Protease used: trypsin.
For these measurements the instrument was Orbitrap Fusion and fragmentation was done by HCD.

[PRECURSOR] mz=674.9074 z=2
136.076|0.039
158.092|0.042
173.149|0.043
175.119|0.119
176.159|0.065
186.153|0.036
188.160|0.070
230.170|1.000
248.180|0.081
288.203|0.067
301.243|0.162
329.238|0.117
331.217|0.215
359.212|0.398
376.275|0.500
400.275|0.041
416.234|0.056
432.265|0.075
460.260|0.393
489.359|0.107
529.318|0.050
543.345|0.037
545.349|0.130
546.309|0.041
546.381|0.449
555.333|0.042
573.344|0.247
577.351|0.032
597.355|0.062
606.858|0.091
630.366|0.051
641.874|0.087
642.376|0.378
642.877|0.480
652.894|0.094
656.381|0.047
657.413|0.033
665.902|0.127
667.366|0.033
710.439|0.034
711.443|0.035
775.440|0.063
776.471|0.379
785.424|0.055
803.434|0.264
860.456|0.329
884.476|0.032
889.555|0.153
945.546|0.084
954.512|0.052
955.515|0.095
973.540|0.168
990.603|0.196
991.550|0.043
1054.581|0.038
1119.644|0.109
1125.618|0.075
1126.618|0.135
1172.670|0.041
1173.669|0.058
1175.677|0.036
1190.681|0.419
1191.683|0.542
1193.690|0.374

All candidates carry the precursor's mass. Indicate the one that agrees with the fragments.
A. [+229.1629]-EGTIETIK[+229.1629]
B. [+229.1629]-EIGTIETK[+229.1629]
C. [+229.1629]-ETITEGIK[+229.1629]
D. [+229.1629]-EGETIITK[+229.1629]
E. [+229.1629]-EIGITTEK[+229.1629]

Answer: C
Matched b and y ion counts: 8 for A, 6 for B, 12 for C, 5 for D and 5 for E.

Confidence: very high, 99%
Assignments:
ion	m/z
y1 +K[+229.1629]	376.275
y2 +I	489.359
y3 +G	546.381
y5 +TE	776.471
y6 +I	889.555
y7 +T	990.603
b1 +[+229.1629]-E	359.212
b2 +T	460.260
b3 +I	573.344
b5 +TE	803.434
b6 +G	860.456
b7 +I	973.540
y4-H2O	657.413
b3-H2O	555.333
b4-H2O	656.381
b5-H2O	785.424
a1	331.217
a2	432.265
a3	545.349
a5	775.440
a7	945.546
parent-H2O(2+)	665.902
intact tag	230.170